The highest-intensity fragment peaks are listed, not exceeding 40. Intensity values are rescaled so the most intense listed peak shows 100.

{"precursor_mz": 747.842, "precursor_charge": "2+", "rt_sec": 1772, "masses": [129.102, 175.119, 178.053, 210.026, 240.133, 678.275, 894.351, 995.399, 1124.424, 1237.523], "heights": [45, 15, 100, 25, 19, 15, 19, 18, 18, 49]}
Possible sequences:
1) KEIETTDSDWDR, probability 90%
Mods: none | Molecular formula: C62H95N17O26 | Calculated mass: 1493.6634 Da | Share of listed intensity explained: 42% | Bond coverage: 5 of 11 | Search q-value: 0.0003 | Protein: Chaperonin GroEL (groEL, A0A9R0U687) | Residues the ladder does not order: K1-E2, I3-E4, T6-D7, S8-D11
Peak identities:
| m/z | ion |
|---|---|
| 1237.523 | y10 |
| 240.133 | b2-18 |
| 894.351 | y7 |
| 995.399 | y8 |
| 678.275 | y5 |
| 175.119 | y1 |

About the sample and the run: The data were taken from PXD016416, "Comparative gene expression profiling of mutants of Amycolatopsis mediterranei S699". Sample from Amycolatopsis mediterranei S699. Cells lysed in SDS/DTT buffer with heat-freeze cycles and bead beating, acetone/TCA precipitation, trypsin digestion (in-solution or in-gel), nanoLC C18 reversed-phase with data-dependent MS/MS on an Orbitrap. Recorded for this sample: material: cells. The protein sample was treated with trypsin for digestion. Acquisition instrument: Q Exactive.